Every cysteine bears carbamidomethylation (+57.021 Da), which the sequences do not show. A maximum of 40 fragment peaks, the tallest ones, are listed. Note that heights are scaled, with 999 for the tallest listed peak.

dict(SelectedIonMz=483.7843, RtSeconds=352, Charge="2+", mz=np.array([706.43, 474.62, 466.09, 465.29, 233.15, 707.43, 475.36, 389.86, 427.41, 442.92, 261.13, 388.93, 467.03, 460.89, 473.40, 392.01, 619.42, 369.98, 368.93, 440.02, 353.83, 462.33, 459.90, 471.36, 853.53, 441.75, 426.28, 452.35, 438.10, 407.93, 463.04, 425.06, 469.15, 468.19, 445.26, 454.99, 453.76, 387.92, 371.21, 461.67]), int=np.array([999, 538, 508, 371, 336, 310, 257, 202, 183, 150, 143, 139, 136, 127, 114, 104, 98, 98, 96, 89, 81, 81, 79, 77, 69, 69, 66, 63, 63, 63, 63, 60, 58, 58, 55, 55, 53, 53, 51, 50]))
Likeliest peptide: LFSSSGLKK, probability 99%
Mods: none; Elemental formula: C44H75N11O13; Calculated mass: 965.5546 Da; Precursor error: -0.6 ppm; Intensity explained: 45%; Backbone bonds with an ion: 4 of 8; Observed mass: 965.554 Da
Fragment matches:
y4: 445.26
y6: 619.42
y7: 706.43
y7^2: 353.83
y8: 853.53
b2: 261.13
a2: 233.15
y8^2 or y4-H2O: 427.41
p-H2O^2: 474.62
y7+i: 707.43

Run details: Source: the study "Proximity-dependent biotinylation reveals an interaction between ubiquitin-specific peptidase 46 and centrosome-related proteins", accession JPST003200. The material is from Mus musculus. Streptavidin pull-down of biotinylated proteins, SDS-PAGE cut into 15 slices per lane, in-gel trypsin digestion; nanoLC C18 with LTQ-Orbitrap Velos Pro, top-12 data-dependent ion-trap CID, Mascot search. Experimental condition: strain: Neuro2a; material: cells; treatment: biotin; extract: streptavidin pull-down, SDS-PAGE gel slice, in-gel trypsin digest; method: nanoLC C18, LTQ-Orbitrap Velos Pro, data-dependent CID. Protein digestion was performed with trypsin. MS2 resolution: low (0.5 m/z tolerance).